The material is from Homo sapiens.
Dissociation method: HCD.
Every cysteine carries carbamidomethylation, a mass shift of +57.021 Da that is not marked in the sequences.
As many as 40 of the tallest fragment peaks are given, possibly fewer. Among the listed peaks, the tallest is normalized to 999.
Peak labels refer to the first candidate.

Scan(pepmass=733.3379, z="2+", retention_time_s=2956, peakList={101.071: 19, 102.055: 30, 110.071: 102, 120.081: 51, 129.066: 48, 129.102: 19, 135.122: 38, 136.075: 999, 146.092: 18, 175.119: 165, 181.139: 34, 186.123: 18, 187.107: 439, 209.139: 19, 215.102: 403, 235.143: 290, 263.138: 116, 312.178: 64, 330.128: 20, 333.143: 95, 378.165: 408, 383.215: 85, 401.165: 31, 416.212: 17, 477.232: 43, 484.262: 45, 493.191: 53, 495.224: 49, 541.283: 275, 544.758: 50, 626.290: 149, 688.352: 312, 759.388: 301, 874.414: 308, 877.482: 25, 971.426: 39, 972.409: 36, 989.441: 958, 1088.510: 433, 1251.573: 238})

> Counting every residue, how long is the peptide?
Its length is 13 residues.

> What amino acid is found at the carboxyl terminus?
Arginine [R].

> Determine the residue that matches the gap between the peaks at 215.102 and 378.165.
It works out to 163.063, which fits tyrosine (Y) (residue mass 163.063).

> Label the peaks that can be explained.
175.119 y1 +R
312.178 y2 +H
383.215 y3 +A
484.262 y4 +T
541.283 y5 +G
688.352 y6 +F
759.388 y7 +A
874.414 y8 +D
989.441 y9 +N(+0.98)
495.224 y9(2+)
1088.510 y10 +V
544.758 y10(2+)
1251.573 y11 +Y
626.290 y11(2+)
215.102 b2 +DV
378.165 b3 +Y
477.232 b4 +V
971.426 y9-H2O
972.409 y9-NH3
187.107 a2
235.143 VY-CO internal
263.138 VY internal
330.128 VN(+0.98)D internal
401.165 VN(+0.98)DA internal
493.191 YVN(+0.98)D internal
110.071 imm(H)
120.081 imm(F)
136.075 imm(Y)

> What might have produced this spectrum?
DVYVN(+0.98)DAFGTAHR (secure, 99%)

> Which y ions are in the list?
y1, y2, y3, y4, y5, y6, y7, y8, y9, y10 and y11.

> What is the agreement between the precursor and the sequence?
Against the calculated m/z of 733.3390, the error is -1.4 ppm.

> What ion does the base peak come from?
Ion: imm(Y). m/z: 136.075. Corresponds to the immonium ion of tyrosine.

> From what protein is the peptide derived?
Phosphoglycerate kinase 1 (PGK1, P00558), residues 159 to 171; it is shared, with other genes numbering 1.